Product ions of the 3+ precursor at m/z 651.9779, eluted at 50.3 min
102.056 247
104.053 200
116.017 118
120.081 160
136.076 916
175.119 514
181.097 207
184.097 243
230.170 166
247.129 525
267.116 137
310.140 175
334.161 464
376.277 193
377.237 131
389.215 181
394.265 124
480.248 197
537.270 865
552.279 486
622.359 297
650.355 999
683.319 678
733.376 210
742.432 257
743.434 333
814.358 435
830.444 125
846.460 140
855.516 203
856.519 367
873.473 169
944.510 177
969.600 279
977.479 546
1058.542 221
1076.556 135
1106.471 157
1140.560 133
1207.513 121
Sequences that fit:
1. (tmt)-FC(cam)IPTEYMMYVDR (confident, 99%)
Modifications: a TMT 6/10/11-plex tag on the N-terminus and carbamidomethylation on C2 | Chemical formula: C85[13C]4H133N18[15N]O24S3 | Monoisotopic mass: 1952.9038 Da | Error: +4.1 ppm | Intensity explained: 56% | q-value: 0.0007 | Measured neutral mass: 1952.912 Da | Cleavage: one end was not made by the enzyme | Residues whose order the peaks leave open: E6-Y7, V11-D12
Ion assignments:
* 650.355 = b3
* 136.076 = immonium Y
* 537.270 = b2
* 683.319 = y5
* 175.119 = y1
* 552.279 = y4
* 814.358 = y6
* 622.359 = a3
* 102.056 = immonium E
* 104.053 = immonium M
* 389.215 = y3
* 230.170 = intact tag
* 120.081 = immonium F
* 1106.471 = y8
* 1140.560 = b7
* 377.237 = b1
* 830.444 = b5-H2O
* 1207.513 = y9

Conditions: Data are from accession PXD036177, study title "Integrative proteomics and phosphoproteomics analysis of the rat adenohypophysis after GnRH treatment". Biological source: Rattus norvegicus. Cleaved with trypsin. The measurements used Q Exactive HF as the mass spectrometer and HCD for fragmentation.